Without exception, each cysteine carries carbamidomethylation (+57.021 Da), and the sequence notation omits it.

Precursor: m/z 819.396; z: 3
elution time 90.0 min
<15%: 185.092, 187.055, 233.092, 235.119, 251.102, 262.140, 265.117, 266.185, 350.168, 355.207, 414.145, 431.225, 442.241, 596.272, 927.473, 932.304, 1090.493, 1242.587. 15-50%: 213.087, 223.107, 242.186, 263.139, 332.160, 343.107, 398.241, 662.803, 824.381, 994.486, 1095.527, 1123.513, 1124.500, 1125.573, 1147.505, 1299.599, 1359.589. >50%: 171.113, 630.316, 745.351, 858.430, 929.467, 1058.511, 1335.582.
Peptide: YSVLQQHAEADGVEALDSTSHAK
Est. probability: 0.99
Also possible: none in contention
Molecular formula: C104H162N30O39; Calculated mass: 2455.1615 Da; Intensity explained: 49%; Cleavages seen: 12 of 22; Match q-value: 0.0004; Species: Mus musculus; Neutral mass: 2455.166 Da
Annotation: a2+ (223.107); b2-H2O+ (233.092); b2+ (251.102); y5-H2O++ (263.139); b3-H2O+ (332.160); b3+ (350.168); y3+ (355.207); y4+ (442.241); y6+ (630.316); y7+ (745.351); y8+ (858.430); b8+ (927.473); y9+ (929.467); y10+ (1058.511); b11+ (1242.587); b12+ (1299.599)

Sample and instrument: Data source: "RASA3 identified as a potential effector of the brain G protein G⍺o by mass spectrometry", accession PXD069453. The biological source of the sample is Mus musculus. Sample conditions: material: whole brain lysate immunoprecipitate; treatment: anti-Gαo IP, GTPγS; dose: 100 µM nucleotide; extract: gel plug in-gel tryptic digest. Protein cleavage by trypsin. Data acquired on Q Exactive Plus.